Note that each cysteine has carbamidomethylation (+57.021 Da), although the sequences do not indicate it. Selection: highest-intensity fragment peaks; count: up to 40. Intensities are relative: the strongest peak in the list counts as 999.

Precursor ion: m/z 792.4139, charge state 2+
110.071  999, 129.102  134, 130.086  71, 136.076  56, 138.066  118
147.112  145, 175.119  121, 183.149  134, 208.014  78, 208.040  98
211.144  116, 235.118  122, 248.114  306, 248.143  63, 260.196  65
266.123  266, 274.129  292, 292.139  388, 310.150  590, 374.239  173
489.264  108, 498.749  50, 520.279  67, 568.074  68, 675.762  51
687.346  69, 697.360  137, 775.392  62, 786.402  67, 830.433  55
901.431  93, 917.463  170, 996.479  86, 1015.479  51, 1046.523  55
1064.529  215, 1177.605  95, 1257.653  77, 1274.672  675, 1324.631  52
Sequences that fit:
* ATHPIFSGNAVDNIK 0.99
Mods: none
Elemental formula: C70H110N20O22
Calculated mass: 1582.8104 Da
Share of listed intensity explained: 72%
Peptide ends: one end was not made by the enzyme
Peak assignments: 147.11 is y1 +K, 260.20 is y2 +I, 374.24 is y3 +N, 489.26 is y4 +D, 830.43 is y8, 917.46 is y9 +S, 1064.53 is y10 +F, 1177.61 is y11 +I, 1274.67 is y12 +P, 310.15 is b3 +ATH, 520.28 is b5 +PI, 996.48 is b10, 498.75 is b10++, 1324.63 is b13 +VDN, 129.10 is y1-H2O, 130.09 is y1-NH3, 1046.52 is y10-H2O, 1257.65 is y12-NH3, 697.36 is y13-H2O++, 292.14 is b3-H2O, 183.15 is PI-CO internal, 211.14 is PI internal, 235.12 is HP internal, 110.07 is immonium H

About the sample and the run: The protease here was trypsin. The spectra come from Q Exactive, and fragmentation was by HCD.